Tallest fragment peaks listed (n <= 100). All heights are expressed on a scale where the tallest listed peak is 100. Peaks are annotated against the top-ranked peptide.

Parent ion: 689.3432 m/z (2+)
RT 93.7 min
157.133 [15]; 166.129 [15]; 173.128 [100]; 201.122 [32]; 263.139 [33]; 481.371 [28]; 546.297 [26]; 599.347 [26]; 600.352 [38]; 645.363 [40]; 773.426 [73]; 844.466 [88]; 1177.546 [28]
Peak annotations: 546.297 [y6]; 645.363 [y7 +V]; 773.426 [y8 +Q]; 844.466 [y9 +A]; 1177.546 [y12 +SDM]; 201.122 [b2 +SL]; 173.128 [a2]
Assignment: SLSDMAQVSGVGAR
How sure: 0.90
Molecular formula: C55H96N18O21S; Share of listed intensity explained: 71%; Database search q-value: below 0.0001; Organism: Pseudomonas aeruginosa

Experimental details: Origin (species): Pseudomonas aeruginosa PAO1. Recorded for this sample: material: cells; medium: M9 minimal medium; time: 16 h (mid-log phase). Digestion: trypsin. The mass spectrometer used for acquisition was Q Exactive.